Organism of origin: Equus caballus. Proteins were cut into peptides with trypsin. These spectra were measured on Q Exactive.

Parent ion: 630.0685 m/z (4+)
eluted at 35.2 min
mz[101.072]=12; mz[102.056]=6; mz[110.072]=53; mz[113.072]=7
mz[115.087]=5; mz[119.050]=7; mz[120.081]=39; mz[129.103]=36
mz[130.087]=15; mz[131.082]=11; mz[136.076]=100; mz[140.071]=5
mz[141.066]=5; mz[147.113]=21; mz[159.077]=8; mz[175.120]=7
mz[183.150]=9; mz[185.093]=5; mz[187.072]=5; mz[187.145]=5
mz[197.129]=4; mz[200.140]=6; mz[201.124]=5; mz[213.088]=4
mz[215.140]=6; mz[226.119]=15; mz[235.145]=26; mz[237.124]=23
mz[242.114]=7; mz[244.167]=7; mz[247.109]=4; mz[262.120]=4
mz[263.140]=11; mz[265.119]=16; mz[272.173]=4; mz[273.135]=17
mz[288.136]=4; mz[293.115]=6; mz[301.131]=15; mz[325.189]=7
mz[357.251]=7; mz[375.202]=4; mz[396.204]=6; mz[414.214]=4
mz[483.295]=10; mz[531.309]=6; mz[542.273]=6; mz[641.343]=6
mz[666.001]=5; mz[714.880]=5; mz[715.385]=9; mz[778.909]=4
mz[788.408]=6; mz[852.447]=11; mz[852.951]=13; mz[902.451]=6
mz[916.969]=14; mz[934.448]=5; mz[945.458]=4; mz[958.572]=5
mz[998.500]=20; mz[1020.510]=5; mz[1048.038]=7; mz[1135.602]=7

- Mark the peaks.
  imm(Q) 101.07; imm(E) 102.06; imm(H) 110.07; imm(F) 120.08; y1-H2O 129.10; y1-NH3 130.09; a2 131.08; imm(Y) 136.08; b2-H2O 141.07; y1 147.11; b2 159.08; int(PS) 185.09; int(YV-CO) 235.15; int(TY-CO) 237.12; b3-H2O 242.11; y2 244.17; int(TY-H2O) 247.11; int(YV) 263.14; int(TY) 265.12; int(YE) 293.12; y4 531.31; y16³⁺ 666.00; y12²⁺ 714.88; y12²⁺ isotope 715.39; y13²⁺ 778.91; y14²⁺ 852.45; y14²⁺ isotope 852.95; y15²⁺ 916.97; y16²⁺ 998.50; y17²⁺ 1048.04; y10 1135.60

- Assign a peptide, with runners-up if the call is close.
  * ASTYVYEFQHRPSFSSVMRPK, probability 0.99

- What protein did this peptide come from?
  Carboxylic ester hydrolase (LOC100050685, A0A9L0SFT5), residues 428 to 448.